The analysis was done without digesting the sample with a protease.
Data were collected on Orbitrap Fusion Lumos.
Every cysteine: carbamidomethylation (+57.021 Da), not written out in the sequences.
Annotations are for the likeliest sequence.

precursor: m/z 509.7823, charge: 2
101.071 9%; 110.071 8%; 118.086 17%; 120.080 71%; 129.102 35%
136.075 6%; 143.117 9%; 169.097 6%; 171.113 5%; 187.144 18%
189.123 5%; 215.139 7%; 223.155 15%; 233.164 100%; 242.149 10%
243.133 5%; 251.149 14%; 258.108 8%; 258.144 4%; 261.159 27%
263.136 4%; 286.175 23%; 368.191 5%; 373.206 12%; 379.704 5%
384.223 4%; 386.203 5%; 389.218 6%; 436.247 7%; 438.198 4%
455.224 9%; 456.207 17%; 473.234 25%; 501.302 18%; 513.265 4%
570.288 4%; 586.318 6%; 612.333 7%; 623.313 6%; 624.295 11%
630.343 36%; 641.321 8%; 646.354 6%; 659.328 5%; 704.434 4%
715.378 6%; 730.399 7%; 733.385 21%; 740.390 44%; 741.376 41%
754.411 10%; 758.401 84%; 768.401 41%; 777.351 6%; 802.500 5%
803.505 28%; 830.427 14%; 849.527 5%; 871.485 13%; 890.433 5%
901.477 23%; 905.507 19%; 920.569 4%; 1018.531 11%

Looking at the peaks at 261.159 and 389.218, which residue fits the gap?
Gap: 128.059 | Match: glutamine (Q) | Residue mass: 128.059

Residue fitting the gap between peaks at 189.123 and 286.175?
The distance between the peaks is 97.052, which fits the residue mass of proline (P), 97.053.

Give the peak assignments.
* 118.086 = y1 +V
* 189.123 = y2 +A
* 286.175 = y3 +P
* 373.206 = y4 +S
* 501.302 = y5 +K
* 630.343 = y6 +E
* 758.401 = y7 +Q
* 379.704 = y7²⁺
* 871.485 = y8 +L
* 436.247 = y8²⁺
* 261.159 = b2 +FL
* 389.218 = b3 +Q
* 646.354 = b5 +EK
* 733.385 = b6 +S
* 901.477 = b8 +PA
* 171.113 = y2-H2O
* 242.149 = y5-H2O²⁺
* 612.333 = y6-H2O
* 740.390 = y7-H2O
* 741.376 = y7-NH3
* 715.378 = b6-H2O
* 233.164 = a2
* 169.097 = int(PA)
* 258.108 = int(QE)
* 258.144 = int(EK)
* 368.191 = int(QEK-H2O)
* 384.223 = int(KSPA)
* 386.203 = int(QEK)
* 473.234 = int(QEKS)
* 101.071 = Imm-Q
* 120.080 = Imm-F

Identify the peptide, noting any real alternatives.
{"FLQEKSPAV": "high, 99%"}

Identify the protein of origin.
Ubiquitin-associated protein 2-like (UBAP2L, Q14157, Homo sapiens), residues 434 to 442.

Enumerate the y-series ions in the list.
y1, y2, y3, y4, y5, y6, y7 and y8.

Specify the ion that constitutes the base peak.
m/z 233.164 is labelled a2, which refers to the first 2 residues (FL), charge 1+, minus CO.

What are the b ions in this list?
b2, b3, b5, b6 and b8.